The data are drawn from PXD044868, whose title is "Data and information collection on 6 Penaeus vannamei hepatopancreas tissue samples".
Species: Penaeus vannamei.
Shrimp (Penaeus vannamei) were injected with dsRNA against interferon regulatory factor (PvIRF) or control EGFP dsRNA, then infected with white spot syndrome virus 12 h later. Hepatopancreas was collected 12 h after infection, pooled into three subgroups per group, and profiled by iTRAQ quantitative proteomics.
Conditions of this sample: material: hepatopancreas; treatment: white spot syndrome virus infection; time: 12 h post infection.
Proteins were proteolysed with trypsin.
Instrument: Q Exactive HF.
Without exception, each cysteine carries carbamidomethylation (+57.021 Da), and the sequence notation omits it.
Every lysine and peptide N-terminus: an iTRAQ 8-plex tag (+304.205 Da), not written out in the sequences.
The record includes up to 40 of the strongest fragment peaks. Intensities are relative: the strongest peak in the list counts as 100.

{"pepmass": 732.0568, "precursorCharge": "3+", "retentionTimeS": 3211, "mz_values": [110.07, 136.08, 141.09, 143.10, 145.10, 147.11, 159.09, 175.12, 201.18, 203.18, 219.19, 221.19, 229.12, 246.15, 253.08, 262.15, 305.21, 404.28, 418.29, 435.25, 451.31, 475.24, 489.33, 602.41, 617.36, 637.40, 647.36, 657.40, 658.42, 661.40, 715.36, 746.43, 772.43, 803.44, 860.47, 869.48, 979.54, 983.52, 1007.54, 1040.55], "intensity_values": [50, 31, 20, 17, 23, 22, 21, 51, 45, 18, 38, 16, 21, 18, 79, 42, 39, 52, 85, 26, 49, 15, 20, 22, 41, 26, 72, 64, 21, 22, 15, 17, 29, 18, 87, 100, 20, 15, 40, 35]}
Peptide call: VGADVGGFFGNPDANLLAR [99%]
Intensity explained: 45%
Cleavages seen: 13 of 18
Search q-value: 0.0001
Protein: Glucosidase II subunit alpha (C7M84_001073, A0A3R7PRD0)
Protein positions: 619-637
Species: Penaeus vannamei
Precursor neutral mass: 2193.149 Da
Order not shown by the fragments: G2-D4, A14-L17
Peak labels: y8 at 869.48, b7 at 860.47, b4 at 647.36, y6 at 657.40, b1 at 404.28, y1 at 175.12, b8 at 1007.54, y10 at 1040.55, y7 at 772.43, y8++ at 435.25, a8 at 979.54, y2 at 246.15, b6 at 803.44, b5 at 746.43, y9 at 983.52